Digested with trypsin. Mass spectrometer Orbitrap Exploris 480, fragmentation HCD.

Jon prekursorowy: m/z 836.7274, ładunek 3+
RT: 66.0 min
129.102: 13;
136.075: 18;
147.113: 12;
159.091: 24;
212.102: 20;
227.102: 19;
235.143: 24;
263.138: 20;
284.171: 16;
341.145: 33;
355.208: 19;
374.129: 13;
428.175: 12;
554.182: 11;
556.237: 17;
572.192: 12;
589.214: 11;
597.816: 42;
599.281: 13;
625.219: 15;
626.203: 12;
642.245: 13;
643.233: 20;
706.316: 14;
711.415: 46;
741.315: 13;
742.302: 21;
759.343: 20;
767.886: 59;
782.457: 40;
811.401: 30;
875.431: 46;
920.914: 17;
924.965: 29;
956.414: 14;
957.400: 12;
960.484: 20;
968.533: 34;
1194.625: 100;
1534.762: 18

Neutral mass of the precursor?
2507.160 Da, calculated as (m/z − 1.00728) × 3.

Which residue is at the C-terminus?
Lysine, written K.

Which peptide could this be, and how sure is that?
SGNDNTAVGASPNEPEWAGSLVAHK
Posterior probability: 99%
Lower-ranked matches: n/a

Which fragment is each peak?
[(129.102, "y1-H2O"), (147.113, "y1"), (159.091, "immonium W"), (212.102, "int(PN)"), (227.102, "int(EP)"), (284.171, "y2"), (341.145, "int(PNE)"), (355.208, "y3"), (374.129, "b4"), (428.175, "int(SPNE)"), (572.192, "b6-NH3"), (597.816, "y11++"), (642.245, "b7-H2O"), (643.233, "b7-NH3"), (711.415, "y7"), (741.315, "b8-H2O"), (742.302, "b8-NH3"), (767.886, "y14++"), (782.457, "y8"), (811.401, "y15++"), (875.431, "y17++"), (924.965, "y18++"), (956.414, "b11-H2O"), (960.484, "y19++"), (968.533, "y9"), (1194.625, "y11"), (1534.762, "y14")]

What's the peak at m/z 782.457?
The peak at m/z 782.457 comes from y8, that is, the last 8 residues (AGSLVAHK), charge 1+.

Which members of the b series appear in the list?
b4.

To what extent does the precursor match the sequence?
Calculation gives m/z 836.7298, hence an error of -2.9 ppm.

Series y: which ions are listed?
y1, y2, y3, y7, y8, y9, y11, y14, y15, y17, y18 and y19.